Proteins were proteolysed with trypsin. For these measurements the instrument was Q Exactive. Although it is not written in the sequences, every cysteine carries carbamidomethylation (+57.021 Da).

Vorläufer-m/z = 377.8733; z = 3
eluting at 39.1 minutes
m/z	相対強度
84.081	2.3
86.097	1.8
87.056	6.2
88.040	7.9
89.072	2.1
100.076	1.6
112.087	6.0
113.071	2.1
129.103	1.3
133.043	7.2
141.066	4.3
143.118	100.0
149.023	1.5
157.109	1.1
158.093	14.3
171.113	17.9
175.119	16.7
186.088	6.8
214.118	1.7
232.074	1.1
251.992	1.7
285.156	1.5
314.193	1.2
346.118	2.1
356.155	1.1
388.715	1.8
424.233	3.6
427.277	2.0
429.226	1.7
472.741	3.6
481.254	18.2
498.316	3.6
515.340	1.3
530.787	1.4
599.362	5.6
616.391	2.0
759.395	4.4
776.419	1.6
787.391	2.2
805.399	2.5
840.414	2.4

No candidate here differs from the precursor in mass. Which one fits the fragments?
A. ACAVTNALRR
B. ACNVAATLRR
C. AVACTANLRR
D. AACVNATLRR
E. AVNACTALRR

Candidate E, AVNACTALRR.

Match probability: 0.99
Ions assigned: 175.12 [y1+]; 515.34 [y4+]; 616.39 [y5+]; 776.42 [y6+]; 388.72 [y6++]; 424.23 [y7++]; 481.25 [y8++]; 530.79 [y9++]; 171.11 [b2+]; 285.16 [b3+]; 157.11 [y1-H2O+]; 158.09 [y1-NH3+]; 314.19 [y2-NH3+]; 427.28 [y3-NH3+]; 498.32 [y4-NH3+]; 599.36 [y5-NH3+]; 759.40 [y6-NH3+]; 472.74 [y8-NH3++]; 143.12 [a2+]; 186.09 [internal NA]; 214.12 [internal VN]; 232.07 [internal AC]; 346.12 [internal NAC]; 86.10 [L/I immonium]; 87.06 [N immonium]; 112.09 [R-NH3 immonium]; 133.04 [C(cam) immonium]